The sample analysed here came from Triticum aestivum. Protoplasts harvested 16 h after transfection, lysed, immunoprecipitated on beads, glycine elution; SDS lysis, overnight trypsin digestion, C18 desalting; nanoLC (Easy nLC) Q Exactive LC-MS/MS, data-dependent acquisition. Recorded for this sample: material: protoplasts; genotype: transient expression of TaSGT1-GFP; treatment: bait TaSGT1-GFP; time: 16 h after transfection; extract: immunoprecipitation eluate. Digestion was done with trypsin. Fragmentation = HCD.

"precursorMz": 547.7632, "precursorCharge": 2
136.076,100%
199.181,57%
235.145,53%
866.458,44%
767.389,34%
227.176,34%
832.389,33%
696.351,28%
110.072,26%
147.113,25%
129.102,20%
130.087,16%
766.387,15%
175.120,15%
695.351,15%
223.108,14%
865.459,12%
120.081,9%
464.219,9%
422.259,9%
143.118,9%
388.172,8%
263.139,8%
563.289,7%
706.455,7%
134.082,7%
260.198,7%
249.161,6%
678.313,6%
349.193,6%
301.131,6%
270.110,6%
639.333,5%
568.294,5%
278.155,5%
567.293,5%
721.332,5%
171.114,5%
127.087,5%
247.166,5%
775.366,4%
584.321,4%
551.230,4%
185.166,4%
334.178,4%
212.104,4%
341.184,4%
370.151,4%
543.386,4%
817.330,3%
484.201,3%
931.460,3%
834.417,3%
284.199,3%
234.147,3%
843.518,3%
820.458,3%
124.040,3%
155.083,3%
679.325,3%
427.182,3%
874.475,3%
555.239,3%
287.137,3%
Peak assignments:
y1 147.11
y2 278.16
y3 349.19
y4 464.22
y5 563.29
y6 678.31
y7 775.37
y8 832.39
y9 931.46
b2 263.14
y1-H2O 129.10
y1-NH3 130.09
a2 235.15
internal GPD 270.11
internal PDVD 427.18
Y immonium 136.08
Peptide: YVGPDVDAMK
Chance of being right: 99%
Modifications: none | Chemical formula: C48H75N11O16S | Calculated mass: 1093.5114 Da | Precursor mass error: +0.4 ppm | Explained intensity: 39% | Cleavages seen: 9 of 9 | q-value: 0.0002 | Measured neutral mass: 1093.512 Da | Stretches of unproven order: none
Probable co-eluting peptide: LIVAGASAYAR (2+, m/z 546.31): y1 175.12, b2 227.18, y5 567.29, y7 695.35, y8 766.39, y9 865.46